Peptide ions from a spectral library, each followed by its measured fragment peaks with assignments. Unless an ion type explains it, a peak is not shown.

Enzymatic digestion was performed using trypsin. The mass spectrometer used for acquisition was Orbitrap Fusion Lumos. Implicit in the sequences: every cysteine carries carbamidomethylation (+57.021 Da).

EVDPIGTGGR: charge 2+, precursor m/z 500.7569
mz[102.055]=3(a1)  mz[175.118]=9(y1)  mz[185.091]=3(int(DP-CO))  mz[201.122]=28(a2)  mz[211.107]=12(b2-H2O)
mz[213.086]=3(int(DP))  mz[229.118]=4(b2)  mz[289.161]=6(y3)  mz[320.181]=3(y7-H2O++)  mz[326.134]=6(b3-H2O)
mz[372.195]=2(y4-H2O)  mz[390.209]=5(y4)  mz[423.187]=5(b4-H2O)  mz[429.220]=3(y5-H2O)  mz[430.206]=4(y5-NH3)
mz[447.231]=71(y5)  mz[560.316]=19(y6)  mz[639.352]=3(y7-H2O)  mz[640.345]=3(y7-NH3)  mz[657.368]=100(y7)
mz[772.396]=28(y8)
Chance of being right: 99%

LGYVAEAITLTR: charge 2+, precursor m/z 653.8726
mz[136.076]=100(immonium Y)  mz[175.119]=25(y1)  mz[334.177]=19(b3)  mz[674.420]=14(y6)  mz[686.345]=24(b7-H2O)
mz[803.461]=26(y7)  mz[874.499]=70(y8)  mz[973.567]=28(y9)  mz[1193.649]=9(y11)
Chance of being right: 99%

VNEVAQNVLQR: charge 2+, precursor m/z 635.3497
mz[175.119]=8(y1)  mz[186.124]=3(a2)  mz[197.092]=6(b2-NH3)  mz[200.103]=2(int(AQ))  mz[214.119]=22(b2)
mz[216.098]=3(int(NE-CO))  mz[226.083]=3(int(NE-H2O))  mz[244.093]=11(int(NE))  mz[286.151]=2(y2-NH3)  mz[303.178]=6(y2)
mz[314.146]=2(int(AQN))  mz[315.167]=2(a3)  mz[325.151]=3(b3-H2O)  mz[326.135]=8(b3-NH3)  mz[343.162]=30(b3)
mz[399.235]=2(y3-NH3)  mz[413.214]=3(int(VAQN))  mz[416.262]=10(y3)  mz[425.203]=2(b4-NH3)  mz[442.229]=2(b4)
mz[515.330]=6(y4)  mz[612.346]=2(y5-NH3)  mz[629.373]=19(y5)  mz[740.406]=5(y6-NH3)  mz[757.431]=31(y6)
mz[811.437]=8(y7-NH3)  mz[828.468]=100(y7)  mz[910.510]=3(y8-NH3)  mz[927.536]=44(y8)  mz[1038.570]=3(y9-H2O)
mz[1056.578]=34(y9)  mz[1170.620]=8(y10)
Chance of being right: 99%

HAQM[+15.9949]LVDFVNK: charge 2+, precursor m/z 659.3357
mz[129.102]=66(y1-H2O)  mz[130.087]=17(y1-NH3)  mz[147.113]=36(y1)  mz[181.109]=35(a2)  mz[209.103]=81(b2)
mz[244.130]=34(y2-NH3)  mz[261.156]=75(y2)  mz[337.162]=18(b3)  mz[360.224]=14(y3)  mz[406.193]=12(b7++)
mz[420.202]=12(b4-CH4SO)  mz[484.200]=27(b4)  mz[507.293]=33(y4)  mz[533.281]=12(b5-CH4SO)  mz[569.288]=12(a5)
mz[597.281]=46(b5)  mz[622.317]=22(y5)  mz[632.352]=14(b6-CH4SO)  mz[696.347]=26(b6)  mz[747.376]=37(b7-CH4SO)
mz[811.375]=100(b7)  mz[894.448]=35(b8-CH4SO)  mz[917.509]=12(y8-CH4SO)  mz[930.446]=31(a8)  mz[958.445]=76(b8)
mz[993.515]=18(b9-CH4SO)  mz[1045.575]=21(y9-CH4SO)
Chance of being right: 99%